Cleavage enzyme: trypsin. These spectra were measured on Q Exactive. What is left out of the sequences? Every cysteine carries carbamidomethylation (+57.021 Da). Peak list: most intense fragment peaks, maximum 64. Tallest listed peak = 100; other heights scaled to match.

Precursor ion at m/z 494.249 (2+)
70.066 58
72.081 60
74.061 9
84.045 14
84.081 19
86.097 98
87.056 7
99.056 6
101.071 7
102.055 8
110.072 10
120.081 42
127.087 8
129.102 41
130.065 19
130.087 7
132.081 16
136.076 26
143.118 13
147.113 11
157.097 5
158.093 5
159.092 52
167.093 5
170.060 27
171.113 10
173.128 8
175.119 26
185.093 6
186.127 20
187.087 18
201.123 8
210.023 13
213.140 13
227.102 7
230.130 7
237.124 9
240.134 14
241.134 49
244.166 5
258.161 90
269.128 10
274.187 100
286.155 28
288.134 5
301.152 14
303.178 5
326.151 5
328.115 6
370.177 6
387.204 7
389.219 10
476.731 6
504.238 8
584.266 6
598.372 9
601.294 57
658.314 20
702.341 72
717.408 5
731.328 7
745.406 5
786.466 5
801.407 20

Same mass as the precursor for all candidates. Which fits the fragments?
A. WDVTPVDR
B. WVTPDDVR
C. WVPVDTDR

Pick B, WVTPDDVR. Counting the matched b and y ions gives 3 for A, 10 for B and 4 for C.

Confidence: confident
Fragment ions: 175.119 (y1), 274.187 (y2), 389.219 (y3), 504.238 (y4), 601.294 (y5), 301.152 (y5++), 702.341 (y6), 801.407 (y7), 286.155 (b2), 387.204 (b3), 158.093 (y1-NH3), 584.266 (y5-NH3), 258.161 (a2), 173.128 (internal VT-CO), 201.123 (internal VT), 328.115 (internal PDD), 70.066 (imm(P)), 72.081 (imm(V)), 74.061 (imm(T)), 159.092 (imm(W))